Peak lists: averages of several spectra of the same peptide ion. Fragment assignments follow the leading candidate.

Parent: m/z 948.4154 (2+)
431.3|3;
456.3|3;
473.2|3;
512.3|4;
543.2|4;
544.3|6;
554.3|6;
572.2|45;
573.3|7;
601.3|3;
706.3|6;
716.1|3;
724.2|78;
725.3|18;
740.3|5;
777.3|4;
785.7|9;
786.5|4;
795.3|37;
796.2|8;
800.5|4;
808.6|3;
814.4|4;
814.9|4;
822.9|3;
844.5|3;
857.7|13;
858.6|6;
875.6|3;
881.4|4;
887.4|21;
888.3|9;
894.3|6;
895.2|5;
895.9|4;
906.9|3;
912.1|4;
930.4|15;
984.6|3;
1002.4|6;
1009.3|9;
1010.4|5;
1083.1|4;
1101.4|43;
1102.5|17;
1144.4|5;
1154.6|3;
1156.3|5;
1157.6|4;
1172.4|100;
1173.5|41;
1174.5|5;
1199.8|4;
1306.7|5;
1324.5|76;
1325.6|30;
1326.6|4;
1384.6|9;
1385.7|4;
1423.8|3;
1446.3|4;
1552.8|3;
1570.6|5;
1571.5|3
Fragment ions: {"b4": 473.2, "a5": 544.3, "b5-H2O": 554.3, "b5": 572.2, "b5 isotope": 573.3, "y6-H2O": 706.3, "y6": 724.2, "y6 isotope": 725.3, "b7": 740.3, "y7-H2O": 777.3, "b14^2": 785.7, "y7": 795.3, "y7 isotope": 796.2, "b16^2": 857.7, "b8": 887.4, "b8 isotope": 888.3, "y8": 894.3, "b9": 1002.4, "y9": 1009.3, "y9 isotope": 1010.4, "b10": 1101.4, "b10 isotope": 1102.5, "b11": 1172.4, "b11 isotope": 1173.5, "y12": 1324.5, "y12 isotope": 1325.6, "b13": 1384.6, "b13 isotope": 1385.7, "b14": 1570.6, "b14 isotope": 1571.5}
What it could be:
1. GHDYVPAFDVAPDWGSY: 0.99
PTMs: none
Chemical formula: C89H114N20O27
Calculated mass: 1894.8162 Da
Matched intensity: 82%
Protein match: Elongation factor 1-gamma (tef3, P40921)
Location: 355-371
Species: Schizosaccharomyces pombe

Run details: Source species: Schizosaccharomyces pombe. Tandem mass spectra were obtained by CID. Expect fragment mass errors of up to 0.5 m/z.